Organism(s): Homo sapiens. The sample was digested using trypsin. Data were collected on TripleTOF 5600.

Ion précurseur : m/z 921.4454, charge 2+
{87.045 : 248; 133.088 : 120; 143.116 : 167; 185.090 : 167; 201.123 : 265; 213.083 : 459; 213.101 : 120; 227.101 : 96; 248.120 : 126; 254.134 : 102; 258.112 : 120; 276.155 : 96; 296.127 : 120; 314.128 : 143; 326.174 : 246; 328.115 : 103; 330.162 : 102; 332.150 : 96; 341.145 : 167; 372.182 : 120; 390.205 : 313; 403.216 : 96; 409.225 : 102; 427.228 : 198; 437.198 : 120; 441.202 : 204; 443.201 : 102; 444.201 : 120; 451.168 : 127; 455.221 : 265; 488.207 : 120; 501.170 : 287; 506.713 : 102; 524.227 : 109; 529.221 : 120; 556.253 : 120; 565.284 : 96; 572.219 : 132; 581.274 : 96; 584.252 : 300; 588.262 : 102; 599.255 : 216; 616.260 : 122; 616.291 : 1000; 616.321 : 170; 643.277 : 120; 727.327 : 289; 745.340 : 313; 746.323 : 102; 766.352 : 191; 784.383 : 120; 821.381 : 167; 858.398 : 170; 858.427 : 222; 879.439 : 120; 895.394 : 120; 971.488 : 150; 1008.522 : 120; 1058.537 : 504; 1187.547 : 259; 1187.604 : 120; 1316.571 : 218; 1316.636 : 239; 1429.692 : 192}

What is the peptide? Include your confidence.
#1 VTPDIEESLLEPENEK (99%)

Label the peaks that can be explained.
276.155 y2
390.205 y3
616.291 y5
745.340 y6
858.427 y7
971.488 y8
1058.537 y9
1316.636 y11
1429.692 y12
821.381 y14^2+
201.123 b2
784.383 b7
372.182 y3-H2O
727.327 y6-H2O
766.352 b7-H2O
341.145 int PEN
584.252 int PDIEE